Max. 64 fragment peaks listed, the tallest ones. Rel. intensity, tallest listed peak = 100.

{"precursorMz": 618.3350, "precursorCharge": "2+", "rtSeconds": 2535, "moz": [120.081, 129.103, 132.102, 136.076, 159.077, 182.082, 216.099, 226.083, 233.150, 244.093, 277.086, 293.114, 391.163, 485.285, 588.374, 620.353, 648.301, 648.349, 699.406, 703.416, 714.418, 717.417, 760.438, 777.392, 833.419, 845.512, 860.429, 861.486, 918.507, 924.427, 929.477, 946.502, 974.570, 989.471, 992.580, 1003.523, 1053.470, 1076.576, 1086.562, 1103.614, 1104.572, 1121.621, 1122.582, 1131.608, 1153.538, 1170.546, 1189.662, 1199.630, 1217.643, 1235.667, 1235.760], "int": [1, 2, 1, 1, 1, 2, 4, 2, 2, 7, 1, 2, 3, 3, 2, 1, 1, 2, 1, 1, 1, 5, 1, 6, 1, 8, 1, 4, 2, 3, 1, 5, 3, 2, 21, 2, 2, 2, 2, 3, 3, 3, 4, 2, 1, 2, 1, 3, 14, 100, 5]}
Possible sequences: {"NEFKEKGIGTL": "99%"}
Mods: none | Theoretical neutral mass: 1234.6558 Da | Precursor mass error: -0.2 ppm | Explained intensity: 73% | Bond coverage: 9 of 10 | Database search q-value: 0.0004 | Source protein: Nuclear pore complex protein Nup50 (NUP50, Q9UKX7) | Residues: 371-381 | Organism: Homo sapiens | Observed mass: 1234.655 Da | Order taken from the database: K6-G7
Fragment assignments: {"p": 1235.667, "y(9)": 992.580, "y(8)": 845.512, "b(2)": 244.093, "y(7)": 717.417, "b(8)": 946.502, "a(2)": 216.099, "y(10)-H2O": 1103.614, "y(9)-H2O": 974.570, "b(10)": 1104.572, "b(3)": 391.163, "y(10)": 1121.621, "b(9)": 1003.523, "y(6)": 588.374, "a(8)": 918.507, "y(2)": 233.150, "a(10)": 1076.576, "b(10)-H2O": 1086.562, "b(2)-H2O": 226.083, "b(7)": 833.419, "b(5)": 648.301, "y(7)-H2O": 699.406, "b(8)-NH3": 929.477, "imm(F)": 120.081, "y(1)": 132.102}

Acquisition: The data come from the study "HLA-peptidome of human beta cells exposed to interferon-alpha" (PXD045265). This sample is of Homo sapiens origin. Immunopeptidomics of the human ECN90 beta-cell line, resting or exposed to interferon-alpha, to see how the cytokine changes the HLA class I peptide repertoire. Only interferon-alpha-treated runs are present in this subset, with biological replicates split into odd and even HPLC fractions. Recorded for this sample: strain: ECN90 beta-cell line; material: pancreatic beta cells; treatment: interferon-alpha; fraction: even HPLC fractions pool. These are peptides measured without any protease digest. Instrument: Q Exactive HF.